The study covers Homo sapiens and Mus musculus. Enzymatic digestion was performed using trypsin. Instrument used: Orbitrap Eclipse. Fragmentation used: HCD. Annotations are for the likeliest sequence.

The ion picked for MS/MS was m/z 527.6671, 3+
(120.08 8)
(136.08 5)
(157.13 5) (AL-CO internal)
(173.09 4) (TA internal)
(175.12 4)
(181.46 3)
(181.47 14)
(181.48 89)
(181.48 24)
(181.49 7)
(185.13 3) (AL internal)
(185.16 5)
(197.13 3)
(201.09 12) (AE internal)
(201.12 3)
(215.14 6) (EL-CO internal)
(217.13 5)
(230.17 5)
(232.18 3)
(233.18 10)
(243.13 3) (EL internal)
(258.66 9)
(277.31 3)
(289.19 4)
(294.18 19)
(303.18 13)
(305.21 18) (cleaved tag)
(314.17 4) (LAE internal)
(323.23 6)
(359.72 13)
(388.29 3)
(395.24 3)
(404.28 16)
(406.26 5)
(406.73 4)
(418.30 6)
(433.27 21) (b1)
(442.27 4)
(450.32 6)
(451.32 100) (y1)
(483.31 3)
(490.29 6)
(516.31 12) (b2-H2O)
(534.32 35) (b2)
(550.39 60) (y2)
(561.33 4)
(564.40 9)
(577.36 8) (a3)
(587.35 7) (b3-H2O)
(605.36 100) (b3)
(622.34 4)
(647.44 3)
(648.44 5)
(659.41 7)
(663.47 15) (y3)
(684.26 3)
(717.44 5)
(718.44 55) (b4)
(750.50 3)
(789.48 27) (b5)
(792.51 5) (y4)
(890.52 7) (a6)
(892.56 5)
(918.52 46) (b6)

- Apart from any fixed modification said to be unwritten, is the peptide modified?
  Yes; a TMTpro tag on the N-terminus and a TMTpro tag on K9.

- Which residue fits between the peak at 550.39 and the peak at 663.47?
  Gap 113.08: leucine or isoleucine (L/I), residue mass 113.08.

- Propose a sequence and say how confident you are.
  1. (tmtpro)-QTALAELVK(tmtpro) | 0.99

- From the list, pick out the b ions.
  b1, b2, b3, b4, b5 and b6.

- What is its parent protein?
  Albumin (Alb, P07724, Mus musculus), residues 550 to 558.